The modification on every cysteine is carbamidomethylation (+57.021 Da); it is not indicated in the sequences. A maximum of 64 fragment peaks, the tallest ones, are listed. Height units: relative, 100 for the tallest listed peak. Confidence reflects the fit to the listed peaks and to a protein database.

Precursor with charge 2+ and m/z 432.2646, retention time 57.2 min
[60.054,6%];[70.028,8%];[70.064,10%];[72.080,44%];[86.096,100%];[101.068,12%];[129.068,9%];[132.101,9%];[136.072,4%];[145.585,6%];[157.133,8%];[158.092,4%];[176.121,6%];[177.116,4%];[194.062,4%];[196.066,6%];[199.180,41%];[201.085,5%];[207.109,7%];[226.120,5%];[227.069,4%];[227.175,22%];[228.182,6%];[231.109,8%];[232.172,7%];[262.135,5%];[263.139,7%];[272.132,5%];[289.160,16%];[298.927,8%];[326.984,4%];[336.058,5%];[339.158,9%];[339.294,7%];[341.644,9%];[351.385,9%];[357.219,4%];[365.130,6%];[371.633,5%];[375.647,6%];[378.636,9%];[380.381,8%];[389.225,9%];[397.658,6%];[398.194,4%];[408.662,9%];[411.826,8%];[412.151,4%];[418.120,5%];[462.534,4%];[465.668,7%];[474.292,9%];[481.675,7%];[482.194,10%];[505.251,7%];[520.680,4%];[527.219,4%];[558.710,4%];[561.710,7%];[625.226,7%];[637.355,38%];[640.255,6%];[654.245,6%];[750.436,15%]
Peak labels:
- 262.135: y(2) +DK
- 474.292: y(4) +VL
- 637.355: y(5) +Y
- 750.436: y(6) +L
- 227.175: b(2) +LL
- 199.180: a(2)
- 263.139: YV internal
- 72.080: imm. V
- 86.096: imm. L/I
Likeliest peptide: LLYVLDK [90%]
Mods: none
Molecular formula: C42H70N8O11
Calculated mass: 862.5164 Da
Precursor error: -2.0 ppm
Protein's organism: Haloferax mediterranei
Cleavage: one end was not made by the enzyme
Order not shown by the fragments: V4-L5, D6-K7

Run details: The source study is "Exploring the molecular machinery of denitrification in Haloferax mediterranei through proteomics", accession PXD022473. The origin of the sample is Haloferax mediterranei ATCC 33500. The sample: strain: R-4 (ATCC 33500); material: membrane fraction (detergent micelles); genotype: wild type; treatment: anaerobic with 50 mM nitrate (denitrifying); time: 6 days anaerobic incubation; medium: 20% salt water with 0.5% yeast extract; extract: Triton X-100 solubilised membrane proteins; method: reversed-phase peptide LC, positive ESI QTOF, Auto MS/MS. The digestion used trypsin. Acquired with CID fragmentation.